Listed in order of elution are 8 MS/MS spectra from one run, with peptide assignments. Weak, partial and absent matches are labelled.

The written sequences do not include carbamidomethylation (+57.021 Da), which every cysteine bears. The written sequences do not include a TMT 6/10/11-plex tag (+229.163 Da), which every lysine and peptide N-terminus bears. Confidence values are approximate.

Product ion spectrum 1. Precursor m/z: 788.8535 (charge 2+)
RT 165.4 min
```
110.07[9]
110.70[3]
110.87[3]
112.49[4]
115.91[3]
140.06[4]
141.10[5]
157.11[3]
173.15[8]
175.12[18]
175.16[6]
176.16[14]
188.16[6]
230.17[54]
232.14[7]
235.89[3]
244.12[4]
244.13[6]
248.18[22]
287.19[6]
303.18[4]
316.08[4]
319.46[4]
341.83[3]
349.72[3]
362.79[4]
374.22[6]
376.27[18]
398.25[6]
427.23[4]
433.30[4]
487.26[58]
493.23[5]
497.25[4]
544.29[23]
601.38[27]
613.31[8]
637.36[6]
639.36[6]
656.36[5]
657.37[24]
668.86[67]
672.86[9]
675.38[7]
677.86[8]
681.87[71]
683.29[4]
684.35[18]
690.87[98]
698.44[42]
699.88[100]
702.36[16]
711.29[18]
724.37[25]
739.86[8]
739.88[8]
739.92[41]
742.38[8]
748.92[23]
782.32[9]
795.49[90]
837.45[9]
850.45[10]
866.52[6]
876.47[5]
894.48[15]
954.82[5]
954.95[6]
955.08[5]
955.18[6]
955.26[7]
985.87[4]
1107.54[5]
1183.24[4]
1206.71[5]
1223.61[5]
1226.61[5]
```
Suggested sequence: GST[Phospho]SLPAS[Phospho]PSAGR, leaning, 70%; alternatively GSTS[Phospho]LPAS[Phospho]PSAGR, doubtful, 25%
Protein: Uncharacterized protein (CHLRE_15g637050v5, A8JEB9)
Peak assignments for the first candidate:
y5 487.26
whole tag 230.17
y8-H3PO4 724.37
b5-H3PO4 657.37
b4-H3PO4 544.29
y1 175.12
y9-H3PO4 837.45
parent-H3PO4++ 739.86
y2 232.14
b1 287.19
b2 374.22
y3 303.18
y1-H2O 157.11

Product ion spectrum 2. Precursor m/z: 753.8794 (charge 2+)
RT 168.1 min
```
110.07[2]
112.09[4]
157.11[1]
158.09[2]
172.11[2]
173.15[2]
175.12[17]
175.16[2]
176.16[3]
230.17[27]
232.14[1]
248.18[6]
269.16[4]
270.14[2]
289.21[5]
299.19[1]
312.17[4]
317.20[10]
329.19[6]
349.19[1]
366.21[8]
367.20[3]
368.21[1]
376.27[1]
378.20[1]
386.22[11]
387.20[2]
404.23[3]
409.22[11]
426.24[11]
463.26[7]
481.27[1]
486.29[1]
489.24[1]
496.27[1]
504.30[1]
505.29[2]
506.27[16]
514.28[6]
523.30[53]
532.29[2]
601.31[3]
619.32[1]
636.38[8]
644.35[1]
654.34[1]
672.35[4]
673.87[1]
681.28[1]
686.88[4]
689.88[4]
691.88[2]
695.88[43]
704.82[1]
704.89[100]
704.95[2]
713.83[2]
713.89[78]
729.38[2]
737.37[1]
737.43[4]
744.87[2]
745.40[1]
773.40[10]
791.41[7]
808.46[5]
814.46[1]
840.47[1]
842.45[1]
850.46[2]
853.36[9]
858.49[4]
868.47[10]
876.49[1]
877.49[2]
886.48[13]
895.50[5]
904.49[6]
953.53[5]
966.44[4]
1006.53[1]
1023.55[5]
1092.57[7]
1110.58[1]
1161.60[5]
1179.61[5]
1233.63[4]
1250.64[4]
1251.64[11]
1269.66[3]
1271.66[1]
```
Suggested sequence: SS[Phospho]QSATLPPPGR, fairly confident, 90%; alternatively S[Phospho]SQSATLPPPGR, doubtful, 5%
Modifications: phosphorylation on S2
Molecular formula: C58[13C]4H105N17[15N]O23P
Error: +0.0 ppm
Protein: EF-hand domain-containing protein (CHLRE_12g505250v5, A8IJV3)
Residues the ladder does not order: none
Peak assignments for the first candidate:
parent-H3PO4++ 704.89
y5 523.30
whole tag 230.17
y1 175.12
y5-NH3 506.27
b7-H3PO4 886.48
y4 426.24
b2-H3PO4 386.22
y4-NH3 409.22
b6-H3PO4 773.40
b1 317.20
b6-H2O 853.36
y6 636.38
y11-H3PO4 1092.57
y3 329.19
b3-H3PO4 514.28
y8 808.46
y10 1023.55
a1 289.21
y9 895.50
y7 737.43
b7-H2O 966.44
b5-H3PO4 672.35
y3-NH3 312.17
R-NH3 immonium 112.09
b4-H3PO4 601.31
parent-H2O++ 744.87
y1-NH3 158.09
y9-H2O 877.49
y2 232.14
y10-NH3 1006.53
b4-H2O 681.28
y1-H2O 157.11
internal PPPG 349.19

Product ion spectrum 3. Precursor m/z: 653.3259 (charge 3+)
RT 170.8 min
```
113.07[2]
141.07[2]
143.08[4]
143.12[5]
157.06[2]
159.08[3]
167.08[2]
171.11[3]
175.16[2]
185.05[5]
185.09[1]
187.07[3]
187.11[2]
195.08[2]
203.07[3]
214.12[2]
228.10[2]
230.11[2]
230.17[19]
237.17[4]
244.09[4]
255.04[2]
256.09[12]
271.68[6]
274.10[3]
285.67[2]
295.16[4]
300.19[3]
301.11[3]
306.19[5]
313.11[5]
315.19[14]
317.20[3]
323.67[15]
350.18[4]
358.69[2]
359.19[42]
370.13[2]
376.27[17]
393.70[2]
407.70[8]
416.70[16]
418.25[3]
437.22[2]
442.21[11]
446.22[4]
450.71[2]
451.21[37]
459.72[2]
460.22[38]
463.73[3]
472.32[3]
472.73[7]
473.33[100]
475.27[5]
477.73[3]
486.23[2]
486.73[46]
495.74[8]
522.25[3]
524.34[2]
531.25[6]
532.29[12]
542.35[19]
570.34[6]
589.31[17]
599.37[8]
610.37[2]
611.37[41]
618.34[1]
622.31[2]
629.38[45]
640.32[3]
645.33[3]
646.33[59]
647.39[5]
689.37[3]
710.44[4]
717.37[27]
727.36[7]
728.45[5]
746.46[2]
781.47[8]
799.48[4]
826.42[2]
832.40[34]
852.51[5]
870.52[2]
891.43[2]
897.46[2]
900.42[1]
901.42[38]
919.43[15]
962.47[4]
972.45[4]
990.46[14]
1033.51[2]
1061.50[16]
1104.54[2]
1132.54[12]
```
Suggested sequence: STGGGGADSAAAVSS[Phospho]PK, confident, 99%
Modifications: phosphorylation on S15
Molecular formula: C72[13C]8H135N20[15N]2O32P
Error: -0.0 ppm
Protein: Uncharacterized protein (CHLRE_03g176600v5, A0A2K3DXH3)
Residues the ladder does not order: none
Peak assignments:
y2 473.33
b6 646.33
y4-H3PO4 629.38
b9-H2O 901.42
b8 832.40
b7 717.37
y3-H3PO4 542.35
whole tag 230.17
b5 589.31
y1 376.27
b11 1061.50
b9 919.43
b10 990.46
y4-H3PO4++ 315.19
b12 1132.54
internal ADS-H2O 256.09
b4 532.29
y4 727.36
y3-H3PO4++ 271.68
internal AV-CO 143.12
b3 475.27
y5-H3PO4 728.45
internal DS-H2O 185.05
a10 962.47
y6-H3PO4 799.48
y2++ 237.17
internal GAD 244.09
b10-H2O 972.45
internal AA 143.08
internal DS 203.07
a7 689.37
b2 418.25
internal AV 171.11
internal TG 159.08
internal AD 187.07
internal GGAD 301.11
b1 317.20
internal ADS 274.10
y3 640.32
y5 826.42
internal SAA 230.11
a11 1033.51
internal AAA 214.12
a9 891.43
a12 1104.54
y6 897.46
y7-H3PO4 870.52
internal TG-H2O 141.07
y3-H2O 622.31
internal VS 187.11
internal SS[Phospho] 255.04
a6 618.34

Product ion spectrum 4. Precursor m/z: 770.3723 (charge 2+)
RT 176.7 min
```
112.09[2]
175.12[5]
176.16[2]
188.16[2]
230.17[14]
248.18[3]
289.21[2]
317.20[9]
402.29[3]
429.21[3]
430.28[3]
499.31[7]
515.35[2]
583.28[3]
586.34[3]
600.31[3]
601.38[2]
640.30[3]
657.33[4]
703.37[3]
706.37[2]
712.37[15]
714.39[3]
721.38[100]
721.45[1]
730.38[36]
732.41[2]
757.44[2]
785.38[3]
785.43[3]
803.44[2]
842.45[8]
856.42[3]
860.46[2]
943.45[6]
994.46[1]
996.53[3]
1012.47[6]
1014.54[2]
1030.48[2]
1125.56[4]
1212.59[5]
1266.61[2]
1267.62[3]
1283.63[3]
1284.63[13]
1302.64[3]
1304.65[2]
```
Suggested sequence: SLS[Phospho]SAGAGPGPSSR, confident, 99%
Modifications: phosphorylation on S3
Molecular formula: C57[13C]4H104N18[15N]O25P
Error: +0.5 ppm
Protein: Uncharacterized protein (CHLRE_01g034500v5, A0A2K3E742)
Residues the ladder does not order: G6-A7, P9-S13
Peak assignments:
parent-H3PO4++ 721.38
whole tag 230.17
b1 317.20
b8-H3PO4 842.45
b3-H3PO4 499.31
y11 943.45
y12-H3PO4 1012.47
y1 175.12
y13-H3PO4 1125.56
y7 657.33
b6-H3PO4 714.39
b2 430.28
b10-H3PO4 996.53
b7-H3PO4 785.43
y10 856.42
a2 402.29
y6 600.31
b4-H3PO4 586.34
y7-NH3 640.30
y4-NH3 429.21
y6-NH3 583.28
y9 785.38
a1 289.21
R-NH3 immonium 112.09

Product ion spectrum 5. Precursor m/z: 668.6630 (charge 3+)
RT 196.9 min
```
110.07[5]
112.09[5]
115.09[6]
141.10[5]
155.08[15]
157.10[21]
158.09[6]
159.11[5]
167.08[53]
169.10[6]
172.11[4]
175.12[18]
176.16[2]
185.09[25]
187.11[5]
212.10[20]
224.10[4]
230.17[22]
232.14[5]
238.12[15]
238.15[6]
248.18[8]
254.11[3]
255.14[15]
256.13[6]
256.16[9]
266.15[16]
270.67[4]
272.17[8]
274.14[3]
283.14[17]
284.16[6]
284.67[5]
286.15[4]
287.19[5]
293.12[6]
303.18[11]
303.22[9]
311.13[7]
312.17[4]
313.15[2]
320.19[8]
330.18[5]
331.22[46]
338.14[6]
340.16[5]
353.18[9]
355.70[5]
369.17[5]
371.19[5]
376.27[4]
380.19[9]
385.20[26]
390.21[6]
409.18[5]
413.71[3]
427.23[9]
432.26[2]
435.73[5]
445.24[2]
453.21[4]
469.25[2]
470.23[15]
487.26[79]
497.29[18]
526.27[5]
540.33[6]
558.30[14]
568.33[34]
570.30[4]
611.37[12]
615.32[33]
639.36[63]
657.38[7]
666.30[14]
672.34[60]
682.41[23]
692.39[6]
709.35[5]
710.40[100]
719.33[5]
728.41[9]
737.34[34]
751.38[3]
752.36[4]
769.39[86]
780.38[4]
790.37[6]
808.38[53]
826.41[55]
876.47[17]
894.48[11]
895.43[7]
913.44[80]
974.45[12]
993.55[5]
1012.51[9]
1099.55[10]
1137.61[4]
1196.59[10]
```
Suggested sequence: TPS[Phospho]AAAPSVSGPGGAPSAGR, confident, 98%
Modifications: phosphorylation on S3
Molecular formula: C78[13C]4H136N24[15N]O31P
Error: -0.2 ppm
Protein: Uncharacterized protein (CHLRE_11g467950v5, A0A2K3D829)
Residues the ladder does not order: P2-A4
Peak assignments:
b6-H3PO4 710.40
y9 769.39
y11 913.44
y5 487.26
b5-H3PO4 639.36
y8 672.34
y10 826.41
internal PS-H2O 167.08
b6 808.38
b1 331.22
b4-H3PO4 568.33
b5 737.34
y7 615.32
y9++ 385.20
internal PS 185.09
whole tag 230.17
internal PS-CO 157.10
internal GPG 212.10
y1 175.12
b3-H3PO4 497.29
internal PGGA 283.14
internal PSV-H2O 266.15
internal APS-H2O 238.12
y5-NH3 470.23
internal GP 155.08
b4 666.30
y6 558.30
b8-H2O 974.45
b8-H3PO4 894.48
y3 303.18
y13 1099.55
y14 1196.59
a1 303.22
y12 1012.51
internal PGGAP 380.19
y11-H2O 895.43
internal PSV 284.16
internal AP 169.10
internal APS 256.13
y4 390.21
b6-H2O 790.37
y1-NH3 158.09
internal PSVS 371.19
internal SV 187.11
b5-H2O 719.33
internal SV-CO 159.11
R-NH3 immonium 112.09
internal AP-CO 141.10
y2 232.14
a5 709.35
b9-H3PO4 993.55
y3-NH3 286.15
b11-H3PO4 1137.61
a6 780.38
y9-NH3 752.36
internal SVS 274.14
y10++ 413.71
y9-H2O 751.38
y5-H2O 469.25
internal GAPS 313.15

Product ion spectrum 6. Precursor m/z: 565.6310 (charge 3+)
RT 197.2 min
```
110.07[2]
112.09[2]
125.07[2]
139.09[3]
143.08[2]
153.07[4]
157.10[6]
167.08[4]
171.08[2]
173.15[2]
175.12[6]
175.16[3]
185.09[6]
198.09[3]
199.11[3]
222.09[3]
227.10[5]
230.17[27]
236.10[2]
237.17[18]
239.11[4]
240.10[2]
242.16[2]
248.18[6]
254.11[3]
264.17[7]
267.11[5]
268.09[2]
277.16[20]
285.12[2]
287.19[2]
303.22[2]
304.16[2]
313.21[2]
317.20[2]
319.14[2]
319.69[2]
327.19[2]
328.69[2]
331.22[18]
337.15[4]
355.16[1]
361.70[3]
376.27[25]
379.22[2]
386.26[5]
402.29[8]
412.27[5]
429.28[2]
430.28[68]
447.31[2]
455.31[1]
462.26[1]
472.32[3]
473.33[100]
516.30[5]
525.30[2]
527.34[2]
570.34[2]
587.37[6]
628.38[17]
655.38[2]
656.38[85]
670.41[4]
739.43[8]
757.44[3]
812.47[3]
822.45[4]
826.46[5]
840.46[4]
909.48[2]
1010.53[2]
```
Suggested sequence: TVPEPSST[Phospho]NPK, leaning, 65%; alternatively TVPEPSS[Phospho]TNPK, doubtful, 35%
Protein: Cilia- and flagella-associated protein 52 (CHLRE_12g489750v5, A0A2K3D260)
Peak assignments for the first candidate:
y2 473.33
b4 656.38
b2 430.28
whole tag 230.17
y1 376.27
y2++ 237.17
b1 331.22
a4 628.38
a2 402.29
internal PS 185.09
y3 587.37
internal PS-CO 157.10
b2-H2O 412.27
internal PE 227.10
internal PS-H2O 167.08
b6 840.46
y4-H3PO4 670.41
b6-H2O 822.45
a6 812.47
internal PE-CO 199.11
y5-H3PO4 757.44
b8-H3PO4 1010.53
b3 527.34
y5-H3PO4++ 379.22
a1 303.22
y3-NH3 570.34
b7-H2O 909.48
y2-H2O 455.31

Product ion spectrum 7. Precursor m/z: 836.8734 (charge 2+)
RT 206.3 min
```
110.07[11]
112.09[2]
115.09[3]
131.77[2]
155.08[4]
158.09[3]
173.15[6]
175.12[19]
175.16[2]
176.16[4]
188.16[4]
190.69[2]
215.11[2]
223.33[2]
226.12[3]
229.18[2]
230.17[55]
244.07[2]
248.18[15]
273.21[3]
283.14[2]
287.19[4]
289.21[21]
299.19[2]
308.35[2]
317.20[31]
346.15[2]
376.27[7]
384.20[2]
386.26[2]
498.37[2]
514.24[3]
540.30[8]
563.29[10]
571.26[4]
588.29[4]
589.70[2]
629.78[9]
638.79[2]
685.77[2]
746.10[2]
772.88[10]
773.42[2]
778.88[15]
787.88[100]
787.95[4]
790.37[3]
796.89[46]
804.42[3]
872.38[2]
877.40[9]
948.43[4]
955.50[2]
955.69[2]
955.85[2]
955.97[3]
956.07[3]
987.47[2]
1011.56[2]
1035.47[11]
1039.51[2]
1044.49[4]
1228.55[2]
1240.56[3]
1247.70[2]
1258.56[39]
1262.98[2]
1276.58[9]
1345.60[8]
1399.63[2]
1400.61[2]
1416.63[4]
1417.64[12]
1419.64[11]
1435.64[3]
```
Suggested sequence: SPGS[Phospho]SASMAGPAGMR, fairly confident, 95%
Modifications: phosphorylation on S4
Molecular formula: C61[13C]4H111N19[15N]O25PS2
Error: +0.6 ppm
Protein: Flagellar associated protein (CHLRE_09g387689v5, A0A2K3DDV4)
Residues the ladder does not order: P2-S4, M8-A9, G10-M14
Peak assignments:
parent-H3PO4++ 787.88
whole tag 230.17
y14-H3PO4 1258.56
b1 317.20
a1 289.21
y1 175.12
y11 1035.47
y14-H3PO4++ 629.78
y9 877.40
b4-H3PO4 540.30
y10 948.43
b10-H3PO4 1044.49
internal PG 155.08
y6 588.29
y6-NH3 571.26
internal AGP 226.12
y1-NH3 158.09
y5-NH3 514.24
y8 790.37
R-NH3 immonium 112.09
b9-H3PO4 987.47
internal GPAG 283.14
y3-NH3 346.15
a2 386.26

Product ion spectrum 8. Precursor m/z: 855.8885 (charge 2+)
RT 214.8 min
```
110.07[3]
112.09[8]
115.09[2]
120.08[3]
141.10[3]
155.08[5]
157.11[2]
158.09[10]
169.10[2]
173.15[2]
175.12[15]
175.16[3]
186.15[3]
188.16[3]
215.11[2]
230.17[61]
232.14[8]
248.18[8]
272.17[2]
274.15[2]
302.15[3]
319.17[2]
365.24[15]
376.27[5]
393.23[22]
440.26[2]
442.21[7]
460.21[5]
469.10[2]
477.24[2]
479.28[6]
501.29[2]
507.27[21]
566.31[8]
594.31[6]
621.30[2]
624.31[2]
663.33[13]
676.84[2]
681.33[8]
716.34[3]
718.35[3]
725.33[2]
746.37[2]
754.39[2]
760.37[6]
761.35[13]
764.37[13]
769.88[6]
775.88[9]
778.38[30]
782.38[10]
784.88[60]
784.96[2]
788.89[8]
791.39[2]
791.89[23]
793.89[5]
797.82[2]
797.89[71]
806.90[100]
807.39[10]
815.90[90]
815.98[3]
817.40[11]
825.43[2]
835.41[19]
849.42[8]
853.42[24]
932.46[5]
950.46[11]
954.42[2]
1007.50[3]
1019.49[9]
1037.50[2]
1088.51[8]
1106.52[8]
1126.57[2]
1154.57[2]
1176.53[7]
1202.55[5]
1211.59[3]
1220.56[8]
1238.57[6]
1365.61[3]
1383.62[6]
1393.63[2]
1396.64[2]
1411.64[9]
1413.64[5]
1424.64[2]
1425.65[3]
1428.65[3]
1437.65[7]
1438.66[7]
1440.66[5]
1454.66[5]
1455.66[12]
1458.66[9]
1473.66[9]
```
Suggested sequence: YNSS[Phospho]TAPGFGTSGR, fairly confident, 95%
Modifications: phosphorylation on S4
Molecular formula: C67[13C]4H109N19[15N]O27P
Error: +0.7 ppm
Protein: Uncharacterized protein (CHLRE_06g261900v5, A8HXB8)
Residues the ladder does not order: G10-T11
Peak assignments:
parent-H3PO4++ 806.90
whole tag 230.17
y8 778.38
b1 393.23
b2 507.27
b6-H3PO4 835.41
a1 365.24
y1 175.12
y8-NH3 761.35
b5-H3PO4 764.37
b4-H3PO4 663.33
y10 950.46
y1-NH3 158.09
y11-H3PO4 1019.49
y2 232.14
R-NH3 immonium 112.09
y9 849.42
a3 566.31
y13-H3PO4 1220.56
y12-H3PO4 1106.52
y7 681.33
b3 594.31
a2 479.28
y8-H2O 760.37
y5-NH3 460.21
b7-H3PO4 932.46
y3-NH3 302.15
F immonium 120.08
y5 477.24
y2-NH3 215.11
y1-H2O 157.11
y3 319.17
y6 624.31

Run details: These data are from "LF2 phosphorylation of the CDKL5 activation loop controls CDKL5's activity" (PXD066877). This sample is of Chlamydomonas reinhardtii origin. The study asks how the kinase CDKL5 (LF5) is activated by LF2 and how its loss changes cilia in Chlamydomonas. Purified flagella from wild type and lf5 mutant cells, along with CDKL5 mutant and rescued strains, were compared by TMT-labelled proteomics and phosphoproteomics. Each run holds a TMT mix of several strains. Sample details: method: TMT 6-plex, Q Exactive Plus. Enzyme: trypsin. Peptide fragmentation: HCD.